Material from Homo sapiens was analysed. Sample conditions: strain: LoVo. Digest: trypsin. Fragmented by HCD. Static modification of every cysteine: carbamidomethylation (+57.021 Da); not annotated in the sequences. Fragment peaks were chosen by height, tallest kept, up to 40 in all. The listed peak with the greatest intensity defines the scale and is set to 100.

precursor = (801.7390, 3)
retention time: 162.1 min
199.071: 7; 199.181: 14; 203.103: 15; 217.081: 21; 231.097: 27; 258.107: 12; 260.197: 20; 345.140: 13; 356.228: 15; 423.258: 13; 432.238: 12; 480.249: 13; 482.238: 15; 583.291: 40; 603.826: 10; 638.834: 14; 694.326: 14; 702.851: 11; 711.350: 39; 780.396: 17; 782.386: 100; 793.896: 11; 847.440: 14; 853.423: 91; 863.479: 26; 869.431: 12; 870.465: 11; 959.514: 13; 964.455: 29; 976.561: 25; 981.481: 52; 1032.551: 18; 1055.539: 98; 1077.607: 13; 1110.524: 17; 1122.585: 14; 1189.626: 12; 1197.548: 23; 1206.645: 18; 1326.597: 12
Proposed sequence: (+43.01)-LAKLHEQLTESEQAAQCYIK, almost certain
Modifications: carbamylation on the N-terminus | Molecular formula: C103H167N29O35S | Calculated monoisotopic mass: 2402.1900 Da | Cleavages seen: 13 of 19 | Order not shown by the fragments: L1-K3, L4-Q7, I19-K20
Peaks accounted for: 260.197 (y2) | 423.258 (y3) | 583.291 (y4) | 711.350 (y5) | 782.386 (y6) | 853.423 (y7) | 981.481 (y8) | 1110.524 (y9) | 1197.548 (y10) | 1326.597 (y11) | 356.228 (b3) | 863.479 (b7) | 432.238 (b7(2+)) | 976.561 (b8) | 1077.607 (b9) | 1206.645 (b10) | 603.826 (b10(2+)) | 694.326 (y5-NH3) | 964.455 (y8-NH3) | 1189.626 (b10-NH3) | 638.834 (b11-NH3(2+)) | 702.851 (b12-H2O(2+)) | 199.071 (internal-ES-H2O) | 203.103 (internal-TE-CO) | 217.081 (internal-ES) | 231.097 (internal-TE) | 258.107 (internal-EQ) | 345.140 (internal-SEQ)